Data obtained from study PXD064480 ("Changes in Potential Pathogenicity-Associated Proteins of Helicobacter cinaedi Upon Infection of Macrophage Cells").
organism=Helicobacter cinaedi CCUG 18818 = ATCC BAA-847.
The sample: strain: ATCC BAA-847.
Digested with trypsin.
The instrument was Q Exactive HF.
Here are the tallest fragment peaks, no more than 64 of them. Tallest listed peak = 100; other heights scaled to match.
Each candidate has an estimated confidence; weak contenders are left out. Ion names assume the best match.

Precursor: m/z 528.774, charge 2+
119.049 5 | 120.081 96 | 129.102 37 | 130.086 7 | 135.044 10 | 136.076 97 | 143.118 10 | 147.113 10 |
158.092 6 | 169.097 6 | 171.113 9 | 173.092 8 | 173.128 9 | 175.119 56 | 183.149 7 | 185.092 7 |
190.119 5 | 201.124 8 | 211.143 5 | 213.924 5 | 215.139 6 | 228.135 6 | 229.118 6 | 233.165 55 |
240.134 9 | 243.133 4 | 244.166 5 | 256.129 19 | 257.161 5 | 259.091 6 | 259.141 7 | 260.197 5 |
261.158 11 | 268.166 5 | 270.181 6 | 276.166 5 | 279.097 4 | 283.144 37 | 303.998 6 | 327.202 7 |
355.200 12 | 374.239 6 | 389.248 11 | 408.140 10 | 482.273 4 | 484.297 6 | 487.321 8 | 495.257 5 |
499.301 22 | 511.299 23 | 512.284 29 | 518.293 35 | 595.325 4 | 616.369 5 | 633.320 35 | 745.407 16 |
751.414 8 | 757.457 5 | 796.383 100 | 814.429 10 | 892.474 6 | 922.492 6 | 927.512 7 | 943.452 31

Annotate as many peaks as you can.
175.119 -> y1 | 276.166 -> y2 | 389.248 -> y3 | 518.293 -> y4 | 633.320 -> y5 | 796.383 -> y6 | 943.452 -> y7 | 261.158 -> b2 | 158.092 -> y1-NH3 | 259.141 -> y2-NH3 | 233.165 -> a2 | 215.139 -> int(IT) | 243.133 -> int(EI) | 279.097 -> int(YD) | 408.140 -> int(YDE) | 120.081 -> Imm-F | 136.076 -> Imm-Y

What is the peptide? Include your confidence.
LFYDEITR (prob. 0.99)

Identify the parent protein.
CheW-like protein (HCBAA847_2082, A0AAI8QHZ8), residues 306 to 313.